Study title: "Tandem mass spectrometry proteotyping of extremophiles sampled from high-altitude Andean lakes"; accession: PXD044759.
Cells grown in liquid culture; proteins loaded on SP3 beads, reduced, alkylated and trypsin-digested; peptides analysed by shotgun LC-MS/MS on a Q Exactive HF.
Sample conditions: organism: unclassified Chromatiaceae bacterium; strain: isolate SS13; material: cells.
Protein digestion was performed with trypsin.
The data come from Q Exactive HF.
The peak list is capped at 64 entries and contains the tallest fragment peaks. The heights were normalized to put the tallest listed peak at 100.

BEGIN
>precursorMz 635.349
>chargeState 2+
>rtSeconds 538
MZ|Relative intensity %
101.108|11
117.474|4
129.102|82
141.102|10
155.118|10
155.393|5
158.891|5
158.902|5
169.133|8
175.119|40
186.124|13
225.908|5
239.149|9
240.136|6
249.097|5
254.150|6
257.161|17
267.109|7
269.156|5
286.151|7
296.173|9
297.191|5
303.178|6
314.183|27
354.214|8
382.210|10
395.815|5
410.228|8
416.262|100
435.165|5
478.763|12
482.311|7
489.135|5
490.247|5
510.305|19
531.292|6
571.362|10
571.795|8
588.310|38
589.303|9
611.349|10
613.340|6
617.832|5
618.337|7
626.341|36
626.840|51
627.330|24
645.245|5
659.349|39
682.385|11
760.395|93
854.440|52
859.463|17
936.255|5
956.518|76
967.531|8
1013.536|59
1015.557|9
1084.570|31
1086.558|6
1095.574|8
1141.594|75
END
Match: KGAGPVTAGDIQR, 0.99
Molecular formula: C53H92N18O18 | Share of listed intensity explained: 75% | Bonds covered: 12 of 12 | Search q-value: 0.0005 | Observed mass: 1268.683 Da | Residues whose order the peaks leave open: none
Identified fragments: 101.108: a1, 175.119: y1, 186.124: b2, 239.149: b3-H2O, 240.136: b3-NH3, 254.150: GPV internal, 257.161: b3, 286.151: y2-NH3, 296.173: b4-H2O, 303.178: y2, 314.183: b4, 416.262: y3, 478.763: y9 2+, 482.311: a6, 510.305: b6, 531.292: y4, 588.310: y5, 611.349: b7, 626.341: prec-H2O 2+, 626.840: prec-NH3 2+, 659.349: y6, 682.385: b8, 760.395: y7, 854.440: b10, 859.463: y8, 956.518: y9, 967.531: b11, 1013.536: y10, 1084.570: y11, 1095.574: b12, 1141.594: y12